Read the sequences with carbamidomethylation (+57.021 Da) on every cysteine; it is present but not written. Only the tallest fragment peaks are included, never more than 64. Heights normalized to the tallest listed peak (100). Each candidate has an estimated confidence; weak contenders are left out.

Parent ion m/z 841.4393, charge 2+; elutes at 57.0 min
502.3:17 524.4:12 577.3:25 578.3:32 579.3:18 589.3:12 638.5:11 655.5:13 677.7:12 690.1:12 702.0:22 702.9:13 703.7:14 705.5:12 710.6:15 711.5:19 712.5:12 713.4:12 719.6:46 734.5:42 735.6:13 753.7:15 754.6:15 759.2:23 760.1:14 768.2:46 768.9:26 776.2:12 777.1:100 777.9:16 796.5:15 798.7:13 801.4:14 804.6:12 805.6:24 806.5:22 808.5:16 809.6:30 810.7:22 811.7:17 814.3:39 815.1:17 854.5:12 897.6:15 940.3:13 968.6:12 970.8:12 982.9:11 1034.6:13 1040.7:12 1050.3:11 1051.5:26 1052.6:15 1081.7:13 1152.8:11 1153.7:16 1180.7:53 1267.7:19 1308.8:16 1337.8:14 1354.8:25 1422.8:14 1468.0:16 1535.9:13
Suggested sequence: TIISSSNENLVQNLK with a sodium ion in place of a proton (+21.982 Da); the site is not settled, probability 90%
Organism: Ovis aries
Neutral mass: 1680.864 Da
Peak identities:
1180.7,y10
1267.7,y11
1354.8,y12
1468.0,y13
734.5,y13(2+)
589.3,b6
854.5,b8
968.6,b9
1081.7,b10
1308.8,b12
1422.8,b13
1535.9,b14
502.3,b5 or y4

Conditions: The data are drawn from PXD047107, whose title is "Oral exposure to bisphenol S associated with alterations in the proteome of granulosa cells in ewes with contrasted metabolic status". The sample was sourced from Ovis aries. The peptides result from digestion with trypsin. The instrument was LTQ Orbitrap Velos. Fragment tolerance: 0.5 m/z.